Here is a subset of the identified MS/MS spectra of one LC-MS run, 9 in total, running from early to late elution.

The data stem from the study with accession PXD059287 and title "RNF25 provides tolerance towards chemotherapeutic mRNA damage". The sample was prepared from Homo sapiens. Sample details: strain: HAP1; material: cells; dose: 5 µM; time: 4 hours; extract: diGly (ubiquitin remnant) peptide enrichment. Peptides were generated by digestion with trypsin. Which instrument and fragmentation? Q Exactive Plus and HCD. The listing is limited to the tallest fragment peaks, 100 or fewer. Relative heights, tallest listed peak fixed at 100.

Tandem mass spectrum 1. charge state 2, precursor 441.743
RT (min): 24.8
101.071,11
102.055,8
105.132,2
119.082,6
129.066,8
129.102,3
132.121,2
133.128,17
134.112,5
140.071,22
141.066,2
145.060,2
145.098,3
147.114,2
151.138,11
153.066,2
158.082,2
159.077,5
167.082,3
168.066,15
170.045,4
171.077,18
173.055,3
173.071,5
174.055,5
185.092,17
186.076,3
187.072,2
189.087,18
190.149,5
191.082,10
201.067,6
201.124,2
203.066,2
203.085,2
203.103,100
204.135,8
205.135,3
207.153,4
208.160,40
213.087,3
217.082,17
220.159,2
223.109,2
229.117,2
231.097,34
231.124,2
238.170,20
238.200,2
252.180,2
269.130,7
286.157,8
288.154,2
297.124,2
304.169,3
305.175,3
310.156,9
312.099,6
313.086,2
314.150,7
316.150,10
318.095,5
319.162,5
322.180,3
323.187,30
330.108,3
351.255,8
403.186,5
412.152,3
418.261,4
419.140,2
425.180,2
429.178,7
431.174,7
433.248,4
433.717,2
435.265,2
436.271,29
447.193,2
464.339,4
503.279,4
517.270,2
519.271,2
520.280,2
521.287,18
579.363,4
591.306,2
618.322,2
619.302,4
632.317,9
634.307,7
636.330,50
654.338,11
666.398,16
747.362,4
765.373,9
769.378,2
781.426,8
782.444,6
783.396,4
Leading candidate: TDSDIISK(+4) 0.90
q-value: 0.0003 | Organism: Homo sapiens | Order not shown by the fragments: none
Assigned peaks: 238.170 (y2) | 189.087 (a2) | 217.082 (b2) | 133.128 (y1-H2O) | 666.398 (y6) | 151.138 (y1) | 781.426 (y7) | 351.255 (y3) | 134.112 (y1-NH3) | 464.339 (y4) | 579.363 (y5) | 220.159 (y2-H2O) | 419.140 (b4)

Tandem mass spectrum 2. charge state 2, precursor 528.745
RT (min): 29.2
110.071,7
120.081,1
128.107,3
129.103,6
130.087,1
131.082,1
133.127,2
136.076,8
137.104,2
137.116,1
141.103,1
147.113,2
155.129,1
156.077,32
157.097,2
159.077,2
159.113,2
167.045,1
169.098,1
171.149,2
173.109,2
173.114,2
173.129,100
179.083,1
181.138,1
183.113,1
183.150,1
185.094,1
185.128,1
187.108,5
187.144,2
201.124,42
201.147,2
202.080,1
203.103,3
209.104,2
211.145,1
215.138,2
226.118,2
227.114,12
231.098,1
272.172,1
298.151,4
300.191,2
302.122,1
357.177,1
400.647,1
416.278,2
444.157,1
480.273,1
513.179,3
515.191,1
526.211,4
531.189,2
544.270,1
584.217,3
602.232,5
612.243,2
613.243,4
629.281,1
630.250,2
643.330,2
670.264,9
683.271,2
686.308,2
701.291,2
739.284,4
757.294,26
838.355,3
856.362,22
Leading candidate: TVVSGSC[+125.0477]AAH 0.90
Organism: Homo sapiens
Assigned peaks: 173.129 (a2) | 201.124 (b2) | 156.077 (y1) | 757.294 (y7) | 856.362 (y8) | 227.114 (y2) | 670.264 (y6) | 110.071 (imm. H) | 187.108 (VS internal) | 613.243 (y5) | 298.151 (y3) | 739.284 (y7-H2O) | 526.211 (y4) | 838.355 (y8-H2O) | 159.113 (VS-CO internal) | 300.191 (b3) | 209.104 (y2-H2O) | 444.157 (GSC[+125.0477]A internal) | 183.113 (b2-H2O) | 169.098 (VS-H2O internal)

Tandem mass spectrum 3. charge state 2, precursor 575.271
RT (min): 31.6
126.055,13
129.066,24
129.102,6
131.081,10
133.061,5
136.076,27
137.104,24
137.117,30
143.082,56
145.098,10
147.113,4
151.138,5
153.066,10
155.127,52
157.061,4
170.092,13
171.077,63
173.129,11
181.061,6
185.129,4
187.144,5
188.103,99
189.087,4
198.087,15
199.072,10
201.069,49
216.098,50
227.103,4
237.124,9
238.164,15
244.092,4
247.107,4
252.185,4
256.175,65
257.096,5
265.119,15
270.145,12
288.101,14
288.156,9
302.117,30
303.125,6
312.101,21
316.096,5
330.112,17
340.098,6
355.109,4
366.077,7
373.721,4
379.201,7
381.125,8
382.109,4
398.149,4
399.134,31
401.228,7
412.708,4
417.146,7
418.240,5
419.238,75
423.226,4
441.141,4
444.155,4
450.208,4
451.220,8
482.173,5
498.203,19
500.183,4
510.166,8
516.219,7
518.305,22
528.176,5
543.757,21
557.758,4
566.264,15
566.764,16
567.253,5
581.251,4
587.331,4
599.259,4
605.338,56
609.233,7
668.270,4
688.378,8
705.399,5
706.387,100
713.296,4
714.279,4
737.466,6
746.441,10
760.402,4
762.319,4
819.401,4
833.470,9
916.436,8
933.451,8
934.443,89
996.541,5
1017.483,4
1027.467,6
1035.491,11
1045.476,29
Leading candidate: NTC[+125.0477]TSVYTK[+8.0142] 0.90
Organism: Homo sapiens
Assigned peaks: 706.387 (y6) | 188.103 (a2) | 934.443 (y7) | 419.238 (y3) | 256.175 (y2) | 171.077 (TS-H2O internal) | 605.338 (y5) | 155.127 (y1) | 216.098 (b2) | 399.134 (C[+125.0477]TS-H2O internal) | 302.117 (TC[+125.0477]-CO internal) | 137.117 (y1-H2O) | 136.076 (imm. Y) | 518.305 (y4) | 312.101 (TC[+125.0477]-H2O internal) | 330.112 (TC[+125.0477] internal) | 566.764 (prec-H2O(2+) iso1) | 265.119 (YT internal) | 238.164 (y2-H2O) | 566.264 (prec-H2O(2+)) | 198.087 (b2-H2O) | 270.145 (TSV-H2O internal) | 1035.491 (y8) | 199.072 (b2-NH3) | 237.124 (YT-CO internal) | 288.156 (TSV internal) | 451.220 (TSVY internal) | 688.378 (y6-H2O) | 916.436 (y7-H2O) | 417.146 (C[+125.0477]TS internal) | 401.228 (y3-H2O) | 528.176 (b4-NH3) | 444.155 (b3) | 713.296 (b6-H2O) | 1017.483 (y8-H2O) | 247.107 (YT-H2O internal) | 189.087 (TS internal) | 587.331 (y5-H2O) | 714.279 (b6-NH3)

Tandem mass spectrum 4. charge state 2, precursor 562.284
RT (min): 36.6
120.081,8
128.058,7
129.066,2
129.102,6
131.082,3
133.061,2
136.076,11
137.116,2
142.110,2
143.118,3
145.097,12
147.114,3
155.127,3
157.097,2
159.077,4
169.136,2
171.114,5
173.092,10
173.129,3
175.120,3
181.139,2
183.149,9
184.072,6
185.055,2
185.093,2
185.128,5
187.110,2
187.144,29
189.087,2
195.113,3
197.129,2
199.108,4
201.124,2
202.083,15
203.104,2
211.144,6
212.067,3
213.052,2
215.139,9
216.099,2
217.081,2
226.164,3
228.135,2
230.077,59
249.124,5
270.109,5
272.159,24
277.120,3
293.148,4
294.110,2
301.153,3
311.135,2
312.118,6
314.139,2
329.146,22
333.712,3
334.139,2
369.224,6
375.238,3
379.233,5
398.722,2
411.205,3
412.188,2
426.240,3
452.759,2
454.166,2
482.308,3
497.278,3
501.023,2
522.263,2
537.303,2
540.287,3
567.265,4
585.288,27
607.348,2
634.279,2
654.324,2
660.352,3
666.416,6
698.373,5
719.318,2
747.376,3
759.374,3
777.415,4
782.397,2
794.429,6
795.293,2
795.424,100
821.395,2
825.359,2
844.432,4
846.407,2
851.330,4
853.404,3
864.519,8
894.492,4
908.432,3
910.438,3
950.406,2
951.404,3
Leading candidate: NDVPLPTDSR(+10) 0.99
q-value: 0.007 | Organism: Homo sapiens | Order not shown by the fragments: N1-D2, P6-D8
Assigned peaks: 795.424 (y7) | 230.077 (b2) | 585.288 (y5) | 272.159 (y2) | 329.146 (b3) | 202.083 (a2) | 183.149 (PL-CO internal) | 312.118 (b3-NH3) | 211.144 (PL internal) | 698.373 (y6) | 185.128 (y1) | 171.114 (PT-CO internal) | 777.415 (y7-H2O) | 293.148 (y5(2+)) | 894.492 (y8) | 199.108 (PT internal) | 212.067 (b2-H2O) | 301.153 (a3) | 311.135 (b3-H2O) | 213.052 (b2-NH3) | 189.087 (TD-CO internal) | 197.129 (VP internal) | 217.081 (TD internal)

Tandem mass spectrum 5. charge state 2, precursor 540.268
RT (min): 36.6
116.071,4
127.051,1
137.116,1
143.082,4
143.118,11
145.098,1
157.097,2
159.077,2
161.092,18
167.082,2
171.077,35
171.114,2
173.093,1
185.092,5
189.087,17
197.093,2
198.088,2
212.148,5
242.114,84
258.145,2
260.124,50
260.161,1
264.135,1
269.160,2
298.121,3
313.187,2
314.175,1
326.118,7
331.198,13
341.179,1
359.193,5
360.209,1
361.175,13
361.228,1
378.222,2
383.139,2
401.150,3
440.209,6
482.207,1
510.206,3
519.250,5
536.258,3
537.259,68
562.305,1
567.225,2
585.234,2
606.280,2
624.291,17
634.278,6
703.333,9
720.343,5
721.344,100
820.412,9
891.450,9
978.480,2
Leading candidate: TSAVPSPC[+125.0477]GK[+8.0142] 0.90
Organism: Homo sapiens
Assigned peaks: 721.344 (y6) | 242.114 (b3-H2O) | 537.259 (y4) | 260.124 (b3) | 171.077 (b2-H2O) | 161.092 (a2) | 624.291 (y5) | 189.087 (b2) | 331.198 (a4) | 361.175 (y6(2+)) | 143.118 (AV-CO internal) | 820.412 (y7) | 891.450 (y8) | 703.333 (y6-H2O) | 326.118 (PC[+125.0477] internal) | 440.209 (y3) | 359.193 (b4) | 519.250 (y4-H2O) | 185.092 (PS internal) | 212.148 (y2) | 298.121 (PC[+125.0477]-CO internal) | 510.206 (PSPC[+125.0477] internal) | 258.145 (SAV internal) | 606.280 (y5-H2O) | 383.139 (PC[+125.0477]G internal) | 159.077 (SA internal) | 171.114 (AV internal) | 978.480 (y9) | 167.082 (PS-H2O internal) | 567.225 (PSPC[+125.0477]G internal) | 157.097 (PS-CO internal) | 341.179 (b4-H2O) | 137.116 (y1-H2O)

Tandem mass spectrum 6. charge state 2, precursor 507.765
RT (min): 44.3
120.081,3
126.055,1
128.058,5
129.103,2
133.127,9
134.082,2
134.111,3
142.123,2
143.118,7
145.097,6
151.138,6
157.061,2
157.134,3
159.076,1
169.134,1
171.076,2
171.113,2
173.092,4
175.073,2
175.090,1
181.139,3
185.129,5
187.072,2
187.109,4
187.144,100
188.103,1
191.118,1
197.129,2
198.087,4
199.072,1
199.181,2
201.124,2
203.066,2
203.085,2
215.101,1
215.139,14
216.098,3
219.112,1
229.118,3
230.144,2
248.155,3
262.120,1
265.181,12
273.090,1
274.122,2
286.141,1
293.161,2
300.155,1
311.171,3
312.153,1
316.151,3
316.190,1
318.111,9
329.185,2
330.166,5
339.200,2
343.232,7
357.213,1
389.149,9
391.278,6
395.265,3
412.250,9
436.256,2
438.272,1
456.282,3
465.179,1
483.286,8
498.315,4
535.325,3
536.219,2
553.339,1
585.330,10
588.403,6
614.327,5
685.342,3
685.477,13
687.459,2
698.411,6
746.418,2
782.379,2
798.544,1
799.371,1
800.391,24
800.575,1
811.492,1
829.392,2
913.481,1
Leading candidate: TLDAMAFNK(+4) 0.99
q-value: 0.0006 | Organism: Homo sapiens | Order not shown by the fragments: none
Assigned peaks: 187.144 (a2) | 800.391 (y7) | 215.139 (b2) | 265.181 (y2) | 318.111 (DAM internal) | 389.149 (DAMA internal) | 133.127 (y1-H2O) | 412.250 (y3) | 483.286 (y4) | 151.138 (y1) | 614.327 (y5) | 330.166 (b3) | 248.155 (y2-NH3) | 120.081 (imm. F) | 229.118 (LD internal) | 134.111 (y1-NH3) | 187.072 (DA internal) | 203.085 (AM internal) | 201.124 (LD-CO internal) | 782.379 (y7-H2O) | 197.129 (b2-H2O) | 274.122 (AMA internal) | 191.118 (AF-CO internal) | 300.155 (LDA internal) | 262.120 (FN internal) | 913.481 (y8) | 219.112 (AF internal) | 159.076 (DA-CO internal) | 312.153 (b3-H2O) | 175.090 (AM-CO internal)

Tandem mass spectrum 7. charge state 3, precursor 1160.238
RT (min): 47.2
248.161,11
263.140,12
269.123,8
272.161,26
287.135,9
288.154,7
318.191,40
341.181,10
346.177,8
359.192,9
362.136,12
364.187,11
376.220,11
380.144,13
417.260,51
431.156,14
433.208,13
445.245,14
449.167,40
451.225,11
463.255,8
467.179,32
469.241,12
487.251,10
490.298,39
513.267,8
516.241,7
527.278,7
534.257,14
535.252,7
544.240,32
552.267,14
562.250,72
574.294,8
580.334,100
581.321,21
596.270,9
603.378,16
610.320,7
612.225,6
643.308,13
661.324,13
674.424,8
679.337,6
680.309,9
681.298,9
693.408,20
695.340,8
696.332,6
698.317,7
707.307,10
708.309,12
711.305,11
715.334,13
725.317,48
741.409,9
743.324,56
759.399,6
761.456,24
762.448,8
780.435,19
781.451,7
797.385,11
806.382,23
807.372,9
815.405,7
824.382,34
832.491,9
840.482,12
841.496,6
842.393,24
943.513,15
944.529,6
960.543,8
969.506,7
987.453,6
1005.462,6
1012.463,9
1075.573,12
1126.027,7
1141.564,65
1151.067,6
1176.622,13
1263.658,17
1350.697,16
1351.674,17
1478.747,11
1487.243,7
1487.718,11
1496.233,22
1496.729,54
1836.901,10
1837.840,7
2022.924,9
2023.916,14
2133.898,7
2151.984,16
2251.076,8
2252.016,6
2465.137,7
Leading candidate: TVASQPISTQTLVEGENDEQSSTDQASAIK(gg)TK isolated at M+1 0.85 / TVASQPISTQTLVEGEN(deam)DEQSSTDQASAIK(gg)TK 0.10
The 1 Da shift has two readings: isotope or deamidation.
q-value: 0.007 | Organism: Homo sapiens | Order not shown by the fragments: T1-A3, P6-Q10, T11-L12, G15-E19, T31-K32
Assigned peaks under the best match: 1496.729 (y27(2+) iso1) | 490.298 (y3) | 272.161 (b3) | 761.456 (y6) | 1496.233 (y27(2+)) | 1263.658 (y11) | 2151.984 (y19) | 603.378 (y4) | 1350.697 (y12) | 943.513 (y8-NH3) | 2023.916 (y18 iso1) | 1176.622 (y10) | 1075.573 (y9) | 469.241 (b5-H2O) | 248.161 (y2) | 1478.747 (y13) | 1487.718 (y27-NH3(2+)) | 487.251 (b5) | 341.181 (b4-H2O) | 287.135 (ASQ internal) | 832.491 (y7) | 359.192 (b4) | 2022.924 (y18) | 960.543 (y8) | 2251.076 (y20) | 269.123 (ASQ-H2O internal) | 674.424 (y5) | 2465.137 (y22) | 1126.027 (y20(2+)) | 1487.243 (y27-H2O(2+))

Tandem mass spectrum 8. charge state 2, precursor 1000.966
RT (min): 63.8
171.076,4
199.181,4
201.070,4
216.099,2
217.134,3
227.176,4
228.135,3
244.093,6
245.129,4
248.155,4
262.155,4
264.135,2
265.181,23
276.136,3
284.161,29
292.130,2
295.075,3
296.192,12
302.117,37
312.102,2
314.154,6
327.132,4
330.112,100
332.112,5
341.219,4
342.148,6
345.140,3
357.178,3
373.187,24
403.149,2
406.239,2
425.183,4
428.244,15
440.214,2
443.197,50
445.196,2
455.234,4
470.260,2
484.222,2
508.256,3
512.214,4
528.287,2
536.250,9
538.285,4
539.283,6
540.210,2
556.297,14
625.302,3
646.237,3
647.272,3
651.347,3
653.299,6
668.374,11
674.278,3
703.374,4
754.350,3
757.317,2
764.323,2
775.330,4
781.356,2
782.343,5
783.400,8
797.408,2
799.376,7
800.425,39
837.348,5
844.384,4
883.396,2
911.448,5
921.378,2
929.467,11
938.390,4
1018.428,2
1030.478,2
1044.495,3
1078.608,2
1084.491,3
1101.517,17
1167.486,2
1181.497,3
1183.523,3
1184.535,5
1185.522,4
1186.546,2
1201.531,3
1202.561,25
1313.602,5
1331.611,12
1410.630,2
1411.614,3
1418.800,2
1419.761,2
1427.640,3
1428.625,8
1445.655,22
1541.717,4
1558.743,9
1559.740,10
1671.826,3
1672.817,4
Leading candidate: TC[+125.0477]LLNETGDEPFQYK[+4.0251]N 0.90
Organism: Homo sapiens
Assigned peaks: 330.112 (b2) | 443.197 (b3) | 800.425 (y6) | 302.117 (a2) | 1202.561 (y10) | 373.187 (PFQ internal) | 265.181 (y2) | 1445.655 (y12) | 1101.517 (y9) | 428.244 (y3) | 556.297 (y4) | 296.192 (YK[+4.0251] internal) | 1331.611 (y11) | 668.374 (PFQYK[+4.0251] internal) | 929.467 (y7) | 1559.740 (y13 iso1) | 1558.743 (y13) | 536.250 (PFQY internal) | 783.400 (y6-NH3) | 799.376 (b6) | 314.154 (C[+125.0477]L-CO internal) | 653.299 (b5-NH3) | 244.093 (NE internal) | 539.283 (y4-NH3) | 342.148 (C[+125.0477]L internal) | 1313.602 (y11-H2O) | 911.448 (y7-H2O) | 782.343 (b6-NH3) | 1541.717 (y13-NH3) | 425.183 (b3-H2O) | 199.181 (LL-CO internal) | 341.219 (LLN internal) | 227.176 (LL internal) | 327.132 (NET-H2O internal) | 1672.817 (y14 iso1) | 248.155 (y2-NH3) | 455.234 (C[+125.0477]LL internal) | 245.129 (PF internal) | 703.374 (y5) | 1044.495 (y8) | 1084.491 (y9-NH3) | 228.135 (LN internal) | 1671.826 (y14) | 217.134 (PF-CO internal) | 345.140 (NET internal) | 357.178 (LNE internal) | 276.136 (FQ internal) | 470.260 (LLNE internal) | 403.149 (ETGD internal) | 781.356 (b6-H2O) | 292.130 (QY internal) | 216.099 (NE-CO internal) | 264.135 (QY-CO internal) | 883.396 (b7-NH3) | 312.102 (b2-H2O)

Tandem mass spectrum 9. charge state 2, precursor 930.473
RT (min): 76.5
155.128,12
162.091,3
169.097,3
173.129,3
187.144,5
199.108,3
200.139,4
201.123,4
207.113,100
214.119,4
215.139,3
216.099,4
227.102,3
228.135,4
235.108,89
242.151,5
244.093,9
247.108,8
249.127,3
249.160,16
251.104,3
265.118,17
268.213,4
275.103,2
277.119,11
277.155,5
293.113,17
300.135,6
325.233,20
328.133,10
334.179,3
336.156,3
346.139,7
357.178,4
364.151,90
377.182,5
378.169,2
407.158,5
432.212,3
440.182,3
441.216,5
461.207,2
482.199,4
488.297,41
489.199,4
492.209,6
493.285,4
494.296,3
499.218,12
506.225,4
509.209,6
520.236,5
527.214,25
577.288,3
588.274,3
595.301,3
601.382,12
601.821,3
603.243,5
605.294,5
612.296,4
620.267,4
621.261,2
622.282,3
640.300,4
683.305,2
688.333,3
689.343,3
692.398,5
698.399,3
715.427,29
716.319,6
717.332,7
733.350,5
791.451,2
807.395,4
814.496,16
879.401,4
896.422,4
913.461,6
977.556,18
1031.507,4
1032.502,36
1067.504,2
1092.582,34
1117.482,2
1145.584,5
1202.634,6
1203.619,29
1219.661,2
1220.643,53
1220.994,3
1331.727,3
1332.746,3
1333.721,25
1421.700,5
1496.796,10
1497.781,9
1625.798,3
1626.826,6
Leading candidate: SFEYIQDYVNIYGLK(+8) 0.99
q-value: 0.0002 | Organism: Homo sapiens | Order not shown by the fragments: S1-F2
Assigned peaks: 207.113 (a2) | 364.151 (b3) | 235.108 (b2) | 1220.643 (y10) | 488.297 (y4) | 1092.582 (y9) | 1203.619 (y10-NH3) | 715.427 (y6) | 527.214 (b4) | 1333.721 (y11) | 325.233 (y3) | 977.556 (y8) | 293.113 (EY internal) | 265.118 (EY-CO internal) | 249.160 (YI-CO internal) | 814.496 (y7) | 601.382 (y5) | 155.128 (y1) | 499.218 (a4) | 277.119 (FE internal) | 1496.796 (y12) | 244.093 (QD internal) | 346.139 (b3-H2O) | 1202.634 (y10-H2O) | 492.209 (DYVN internal) | 509.209 (b4-H2O) | 277.155 (YI internal) | 377.182 (YVN internal) | 407.158 (QDY internal) | 242.151 (IQ internal) | 357.178 (IQD internal) | 268.213 (y2) | 216.099 (QD-CO internal) | 506.225 (QDYV internal) | 200.139 (NI-CO internal) | 228.135 (NI internal) | 214.119 (VN internal) | 640.300 (b5) | 440.182 (FEY internal) | 601.821 (y10-H2O(2+)) | 336.156 (a3) | 698.399 (y6-NH3) | 334.179 (IYG internal) | 622.282 (b5-H2O) | 378.169 (DYV internal) | 275.103 (EY-H2O internal)